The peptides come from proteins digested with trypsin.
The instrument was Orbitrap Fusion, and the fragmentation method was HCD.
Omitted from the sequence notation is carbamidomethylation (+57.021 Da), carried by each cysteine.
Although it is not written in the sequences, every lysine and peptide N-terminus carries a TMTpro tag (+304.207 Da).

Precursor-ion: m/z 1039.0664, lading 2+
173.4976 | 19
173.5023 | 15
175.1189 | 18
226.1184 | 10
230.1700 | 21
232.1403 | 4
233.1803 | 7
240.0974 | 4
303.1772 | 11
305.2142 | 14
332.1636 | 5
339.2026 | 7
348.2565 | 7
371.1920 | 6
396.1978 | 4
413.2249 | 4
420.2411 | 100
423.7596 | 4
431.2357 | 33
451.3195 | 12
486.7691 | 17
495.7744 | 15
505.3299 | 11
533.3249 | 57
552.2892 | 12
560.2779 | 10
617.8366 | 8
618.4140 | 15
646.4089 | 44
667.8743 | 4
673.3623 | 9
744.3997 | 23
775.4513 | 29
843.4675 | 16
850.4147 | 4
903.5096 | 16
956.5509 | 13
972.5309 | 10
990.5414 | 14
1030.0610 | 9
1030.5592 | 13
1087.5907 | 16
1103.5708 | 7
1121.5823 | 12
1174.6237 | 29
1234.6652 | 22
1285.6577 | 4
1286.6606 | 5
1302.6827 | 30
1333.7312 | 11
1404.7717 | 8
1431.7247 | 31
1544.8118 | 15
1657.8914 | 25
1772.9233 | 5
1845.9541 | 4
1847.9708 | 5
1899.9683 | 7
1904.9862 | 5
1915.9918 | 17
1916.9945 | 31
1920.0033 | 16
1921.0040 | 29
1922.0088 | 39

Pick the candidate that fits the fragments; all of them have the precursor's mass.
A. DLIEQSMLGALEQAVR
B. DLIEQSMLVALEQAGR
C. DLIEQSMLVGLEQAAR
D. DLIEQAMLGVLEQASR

B, i.e. DLIEQSMLVALEQAGR. Count of matched b and y ions: 17 for A, 25 for B, 19 for C and 15 for D.

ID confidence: 0.99
Matched peaks:
y1	175.12
y2	232.14
y3	303.18
y4	431.24
y5	560.28
y6	673.36
y7	744.40
y8	843.47
y9	956.55
y10	1087.59
y11	1174.62
y12	1302.68
y13	1431.72
y14	1544.81
y15	1657.89
b1	420.24
b2	533.32
b3	646.41
b4	775.45
b5	903.51
b6	990.54
b7	1121.58
b8	1234.67
b9	1333.73
b10	1404.77
y4-H2O	413.22
y12-NH3	1285.66
b6-H2O	972.53
b7-H2O	1103.57
a2	505.33
a3	618.41
prec-H2O^2	1030.06
prec-NH3^2	1030.56
internal-SML	332.16
internal-IEQ	371.19
tag ion	305.21
y12-NH3+i	1286.66